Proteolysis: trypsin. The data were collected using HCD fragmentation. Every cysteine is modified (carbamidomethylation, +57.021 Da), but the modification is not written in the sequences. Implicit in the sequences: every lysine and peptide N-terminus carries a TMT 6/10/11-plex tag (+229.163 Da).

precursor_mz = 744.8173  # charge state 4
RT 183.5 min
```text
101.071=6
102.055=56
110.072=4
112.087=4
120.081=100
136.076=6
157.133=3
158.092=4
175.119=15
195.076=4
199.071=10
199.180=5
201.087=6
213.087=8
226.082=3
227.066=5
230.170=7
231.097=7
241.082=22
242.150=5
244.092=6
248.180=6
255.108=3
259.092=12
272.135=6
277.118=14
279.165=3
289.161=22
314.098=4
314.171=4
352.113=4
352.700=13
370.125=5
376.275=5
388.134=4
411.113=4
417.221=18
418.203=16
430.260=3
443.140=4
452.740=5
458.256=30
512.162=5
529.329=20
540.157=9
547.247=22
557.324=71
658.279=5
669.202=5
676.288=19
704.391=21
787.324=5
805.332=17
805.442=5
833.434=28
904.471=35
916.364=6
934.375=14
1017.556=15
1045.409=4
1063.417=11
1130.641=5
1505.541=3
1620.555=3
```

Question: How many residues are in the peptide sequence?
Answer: Number of residues: 23.

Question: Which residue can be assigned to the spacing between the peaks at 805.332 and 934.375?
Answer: The match is glutamate (E): gap 129.043, residue mass 129.043.

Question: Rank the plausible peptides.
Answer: GGNVFEALIQDDS(ph)EEEEEEEENR
Assignment confidence: 0.99
Lower-ranked matches: -

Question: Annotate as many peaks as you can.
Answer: y(1) at 175.119; y(2) at 289.161; y(3) at 418.203; y(4) at 547.247; y(5) at 676.288; y(6) at 805.332; y(7) at 934.375; y(8) at 1063.417; b(3) at 458.256; b(4) at 557.324; b(5) at 704.391; b(6) at 833.434; b(7) at 904.471; b(8) at 1017.556; b(9) at 1130.641; y(1)-NH3 at 158.092; y(2)-NH3 at 272.135; y(5)-H2O at 658.279; y(6)-H2O at 787.324; y(7)-H2O at 916.364; y(8)-H2O at 1045.409; y(12)-H3PO4 at 1505.541; a(3) at 430.260; a(4) at 529.329; a(6) at 805.442; int EA at 201.087; int EE-CO at 231.097; int EE-H2O at 241.082; int IQ at 242.150; int QD at 244.092; int EE at 259.092; int FE at 277.118; int EAL at 314.171; int EEE-H2O at 370.125; int EEE at 388.134; Q immonium at 101.071; E immonium at 102.055; R-NH3 immonium at 112.087; F immonium at 120.081; intact tag at 230.170

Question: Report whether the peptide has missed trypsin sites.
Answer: The peptide contains none.

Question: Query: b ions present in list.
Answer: b3, b4, b5, b6, b7, b8 and b9.

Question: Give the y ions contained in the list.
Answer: y1, y2, y3, y4, y5, y6, y7 and y8.